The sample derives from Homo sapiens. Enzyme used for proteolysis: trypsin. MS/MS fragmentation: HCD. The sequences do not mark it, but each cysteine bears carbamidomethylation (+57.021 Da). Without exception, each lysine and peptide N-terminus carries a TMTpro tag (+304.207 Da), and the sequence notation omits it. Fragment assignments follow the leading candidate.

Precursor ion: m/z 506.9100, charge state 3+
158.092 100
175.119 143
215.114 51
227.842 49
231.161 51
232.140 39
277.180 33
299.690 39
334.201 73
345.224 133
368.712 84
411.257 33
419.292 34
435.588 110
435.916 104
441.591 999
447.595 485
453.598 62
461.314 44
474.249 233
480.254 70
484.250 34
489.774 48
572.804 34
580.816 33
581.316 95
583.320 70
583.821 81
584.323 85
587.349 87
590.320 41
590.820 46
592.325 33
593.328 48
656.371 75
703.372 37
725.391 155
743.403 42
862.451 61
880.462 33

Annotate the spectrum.
175.119 -> y1 +R, 232.140 -> y2 +G, 345.224 -> y3 +L, 587.349 -> y5 +LE, 461.314 -> b1 +R, 231.161 -> b1++, 299.690 -> b2++ +H, 158.092 -> y1-NH3, 215.114 -> y2-NH3, 656.371 -> y6-H3PO4, 334.201 -> b3-H3PO4++, 474.249 -> precursor-H3PO4+++

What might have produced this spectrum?
RHS[Phospho]S[Phospho]LELGR, 99%